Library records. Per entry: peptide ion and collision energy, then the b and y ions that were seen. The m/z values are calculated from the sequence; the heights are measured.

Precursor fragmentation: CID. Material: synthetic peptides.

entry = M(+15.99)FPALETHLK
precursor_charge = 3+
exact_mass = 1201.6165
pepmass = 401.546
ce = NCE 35
147.113|2 y1
249.655|6 y4^2
260.197|3 y2
295.111|10 b2
370.719|13 y6^2
392.164|14 b3
406.237|3 y7^2
454.764|100 y8^2
463.201|6 b4
472.221|3 b8^2
498.303|6 y4
528.763|13 b9^2
576.285|5 b5
627.346|6 y5
740.430|2 y6

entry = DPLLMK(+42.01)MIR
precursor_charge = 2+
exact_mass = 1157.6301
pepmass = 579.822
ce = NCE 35
175.119|6 y1
213.087|3 b2
288.203|17 y2
326.171|40 b3
360.698|1 y5^2
417.240|2 y6^2
419.243|18 y3
439.255|44 b4
473.782|13 y7^2
522.309|12 y8^2
570.296|30 b5
589.349|33 y4
720.390|100 y5
740.401|17 b6
833.474|44 y6
871.442|20 b7
946.558|7 y7
984.526|25 b8

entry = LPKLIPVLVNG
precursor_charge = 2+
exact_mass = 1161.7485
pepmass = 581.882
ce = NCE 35
190.082|8 y2
211.144|1 b2
289.151|7 y3
339.239|3 b3
381.268|4 b7^2
402.235|5 y4
437.810|10 b8^2
452.323|16 b4
476.813|12 y9^2
487.344|33 b9^2
501.303|6 y5
525.340|21 y10^2
544.366|66 b10^2
565.407|100 b5
598.356|71 y6
662.460|2 b6
711.440|4 y7
761.528|15 b7
824.524|3 y8
874.612|33 b8
952.619|4 y9
973.681|63 b9
1049.672|2 y10

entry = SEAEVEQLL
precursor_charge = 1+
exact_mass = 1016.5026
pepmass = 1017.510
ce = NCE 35
373.245|1 y3
502.287|3 y4
516.230|3 b5
601.356|3 y5
645.273|8 b6
773.331|14 b7
801.435|5 y7
886.415|100 b8

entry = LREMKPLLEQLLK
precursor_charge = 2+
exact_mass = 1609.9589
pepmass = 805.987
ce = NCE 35
260.197|6 y2
270.192|11 b2
372.237|4 y6^2
373.281|13 y3
399.235|13 b3
434.757|4 b7^2
477.305|6 y8^2
491.299|11 b8^2
501.340|22 y4
530.276|33 b4
541.353|4 y9^2
555.821|15 b9^2
606.873|4 y10^2
619.850|28 b10^2
630.382|24 y5
658.370|100 b5
671.394|46 y11^2
676.392|91 b11^2
732.934|87 b12^2
743.466|24 y6
749.445|24 y12^2
755.423|15 b6
856.550|4 y7
868.507|26 b7
953.603|70 y8
981.591|50 b8
1081.698|7 y9
1110.634|61 b9
1212.738|9 y10
1238.693|24 b10
1341.781|17 y11
1351.777|24 b11
1464.861|9 b12